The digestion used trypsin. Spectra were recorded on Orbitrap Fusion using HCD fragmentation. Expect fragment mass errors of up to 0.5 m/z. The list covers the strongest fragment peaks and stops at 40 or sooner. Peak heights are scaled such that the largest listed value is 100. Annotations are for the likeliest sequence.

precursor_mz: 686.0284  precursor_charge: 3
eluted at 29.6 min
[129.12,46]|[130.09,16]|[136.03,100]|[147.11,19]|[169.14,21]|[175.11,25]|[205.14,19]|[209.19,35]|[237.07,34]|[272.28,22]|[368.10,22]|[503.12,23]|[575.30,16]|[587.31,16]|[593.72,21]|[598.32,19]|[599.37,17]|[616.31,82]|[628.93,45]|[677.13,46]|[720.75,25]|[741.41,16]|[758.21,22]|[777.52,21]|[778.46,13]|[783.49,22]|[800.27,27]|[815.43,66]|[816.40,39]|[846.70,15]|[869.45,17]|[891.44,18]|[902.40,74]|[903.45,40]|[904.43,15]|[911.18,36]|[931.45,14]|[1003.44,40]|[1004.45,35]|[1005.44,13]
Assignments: y(1) (147.11), y(7) (931.45), y(10)++ (628.93), y(12)++ (720.75), y(13)++ (777.52), b(4) (503.12), b(5) (616.31), b(7) (800.27), b(15)++ (891.44), y(1)-H2O (129.12), b(5)-H2O (598.32), imm(Y) (136.03)
Interpretation: YSDHIALPVEIEKREEK (prob. 0.90)
Modified residues: none
Molecular formula: C91H146N24O30
Mass error: -0.1 ppm
Order not shown by the fragments: Y1-H4, A6-L7, P8-E10, I11-E15